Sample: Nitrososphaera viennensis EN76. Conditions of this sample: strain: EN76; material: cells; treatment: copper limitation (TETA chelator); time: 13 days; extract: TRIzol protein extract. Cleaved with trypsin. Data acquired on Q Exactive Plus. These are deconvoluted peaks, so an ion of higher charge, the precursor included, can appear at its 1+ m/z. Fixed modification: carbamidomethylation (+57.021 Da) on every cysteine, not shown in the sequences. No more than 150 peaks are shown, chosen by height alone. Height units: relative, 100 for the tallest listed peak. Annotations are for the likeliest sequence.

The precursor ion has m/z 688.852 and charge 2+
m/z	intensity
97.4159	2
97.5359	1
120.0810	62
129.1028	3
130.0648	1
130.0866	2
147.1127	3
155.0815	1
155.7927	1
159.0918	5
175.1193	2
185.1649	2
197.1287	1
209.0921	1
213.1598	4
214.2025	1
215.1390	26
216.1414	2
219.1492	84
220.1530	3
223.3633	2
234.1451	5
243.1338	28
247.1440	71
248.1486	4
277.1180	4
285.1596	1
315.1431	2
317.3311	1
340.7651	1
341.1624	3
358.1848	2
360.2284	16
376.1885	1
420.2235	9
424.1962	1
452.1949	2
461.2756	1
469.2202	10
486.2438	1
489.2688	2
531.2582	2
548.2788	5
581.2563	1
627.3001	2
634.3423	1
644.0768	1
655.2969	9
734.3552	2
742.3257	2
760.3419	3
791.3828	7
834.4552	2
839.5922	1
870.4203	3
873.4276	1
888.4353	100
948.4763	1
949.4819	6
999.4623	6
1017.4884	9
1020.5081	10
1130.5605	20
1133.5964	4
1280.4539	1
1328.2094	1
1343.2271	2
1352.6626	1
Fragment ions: 120.0810 imm. F, 129.1028 y1-H2O, 130.0866 y1-NH3, 147.1127 y1, 155.0815 PG internal, 159.0918 imm. W, 185.1649 VL-CO internal, 213.1598 VL internal, 215.1390 LE-CO internal, 216.1414 LE-CO internal M+1, 219.1492 a2, 220.1530 a2 M+1, 234.1451 y2, 243.1338 LE internal, 247.1440 b2, 248.1486 b2 M+1, 315.1431 WQ internal, 341.1624 PGW internal, 360.2284 b3, 420.2235 y3, 461.2756 a4, 469.2202 PGWQ internal, 489.2688 b4, 531.2582 y4-NH3, 548.2788 y4, 655.2969 PGWQW internal, 734.3552 y5, 742.3257 PGWQWS internal, 791.3828 y6, 870.4203 y7-H2O, 888.4353 y7, 999.4623 y8-H2O, 1130.5605 y9
Shortlist:
1. FVLEPGWQWSK	99%
Formula: C68H93N15O16
Calculated mass: 1375.6925 Da
Source protein: Cupin domain-containing protein (NVIE_001790, A0A060HMG3)
Position in protein: 36-46
Taxon: Nitrososphaera viennensis
Residues whose order the peaks leave open: F1-V2